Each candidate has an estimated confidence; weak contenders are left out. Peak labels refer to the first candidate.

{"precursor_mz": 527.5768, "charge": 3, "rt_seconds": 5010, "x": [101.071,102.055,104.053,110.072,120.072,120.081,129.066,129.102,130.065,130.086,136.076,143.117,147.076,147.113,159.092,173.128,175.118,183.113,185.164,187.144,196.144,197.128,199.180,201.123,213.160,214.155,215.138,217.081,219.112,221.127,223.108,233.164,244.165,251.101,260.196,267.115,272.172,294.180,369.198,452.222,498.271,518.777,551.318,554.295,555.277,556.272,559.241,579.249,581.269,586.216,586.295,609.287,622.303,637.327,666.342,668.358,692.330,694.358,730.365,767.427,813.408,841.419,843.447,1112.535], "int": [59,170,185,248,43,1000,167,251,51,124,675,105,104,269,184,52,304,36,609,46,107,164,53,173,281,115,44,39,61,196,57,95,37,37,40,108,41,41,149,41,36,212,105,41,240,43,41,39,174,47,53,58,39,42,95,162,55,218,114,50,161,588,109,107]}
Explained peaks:
* 175.118 = y1+
* 369.198 = y3+
* 555.277 = y4+
* 668.358 = y5+
* 767.427 = y6+
* 1112.535 = y9+
* 622.303 = y10++
* 147.076 = a2+
* 102.055 = imm E
* 104.053 = imm M
* 110.072 = imm H
* 136.076 = imm Y
* 159.092 = imm W
Candidate: SSYMDTEVLWGHR (firm, 99%)
Mods: none
Molecular formula: C69H101N19O22S
Precursor error: -0.2 ppm
From protein: G protein-activated inward rectifier potassium channel 4 (KCNJ5, P48544)
Taxon: Homo sapiens
Precursor neutral mass: 1579.709 Da

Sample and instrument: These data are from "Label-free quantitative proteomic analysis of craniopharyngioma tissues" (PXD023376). Biological source: Homo sapiens. The peptides result from digestion with trypsin. The instrument was Q Exactive Plus, and the fragmentation method was HCD.